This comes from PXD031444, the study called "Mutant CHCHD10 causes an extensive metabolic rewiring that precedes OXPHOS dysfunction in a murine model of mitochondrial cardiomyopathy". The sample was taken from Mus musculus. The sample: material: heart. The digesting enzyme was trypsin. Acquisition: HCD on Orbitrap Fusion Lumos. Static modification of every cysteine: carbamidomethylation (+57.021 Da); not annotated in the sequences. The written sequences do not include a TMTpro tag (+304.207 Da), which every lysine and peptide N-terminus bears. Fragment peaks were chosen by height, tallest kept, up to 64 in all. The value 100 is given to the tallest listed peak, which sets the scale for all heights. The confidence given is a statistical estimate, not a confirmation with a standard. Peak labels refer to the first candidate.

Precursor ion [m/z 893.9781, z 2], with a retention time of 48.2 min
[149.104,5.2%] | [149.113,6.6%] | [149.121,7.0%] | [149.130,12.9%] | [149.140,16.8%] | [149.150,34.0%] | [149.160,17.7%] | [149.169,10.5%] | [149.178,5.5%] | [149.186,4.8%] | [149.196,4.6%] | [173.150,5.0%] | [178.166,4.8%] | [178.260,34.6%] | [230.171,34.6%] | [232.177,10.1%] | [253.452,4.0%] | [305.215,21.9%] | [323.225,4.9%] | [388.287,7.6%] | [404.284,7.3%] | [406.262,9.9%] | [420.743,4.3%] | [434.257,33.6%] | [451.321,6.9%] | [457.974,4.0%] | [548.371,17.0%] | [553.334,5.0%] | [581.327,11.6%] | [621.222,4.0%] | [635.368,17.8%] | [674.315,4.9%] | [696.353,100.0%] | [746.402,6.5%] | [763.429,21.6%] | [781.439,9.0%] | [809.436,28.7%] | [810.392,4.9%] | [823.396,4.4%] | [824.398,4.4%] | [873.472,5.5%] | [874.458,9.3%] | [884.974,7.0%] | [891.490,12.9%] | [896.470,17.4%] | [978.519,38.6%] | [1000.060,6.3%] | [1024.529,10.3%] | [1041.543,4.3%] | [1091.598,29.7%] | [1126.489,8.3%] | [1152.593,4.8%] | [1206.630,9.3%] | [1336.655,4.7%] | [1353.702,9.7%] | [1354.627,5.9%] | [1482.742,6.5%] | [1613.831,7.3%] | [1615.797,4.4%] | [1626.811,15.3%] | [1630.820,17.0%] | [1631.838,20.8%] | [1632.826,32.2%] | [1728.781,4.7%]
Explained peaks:
ion	m/z
tag ion	305.215
a1	406.262
b1	434.257
y1	451.321
a2	553.334
b2	581.327
y3	635.368
b3	696.353
y4-NH3	746.402
y4	763.429
a4	781.439
b4	809.436
y5-H2O	873.472
y5-NH3	874.458
precursor-H2O++	884.974
y5	891.490
b5	896.470
y6	978.519
b6	1024.529
y7	1091.598
b7	1152.593
y8	1206.630
y9	1353.702
Best hit: EFDISQQN[Ammonia-loss]SK
Chance of being right: 75%
Other contenders: none of these (25%)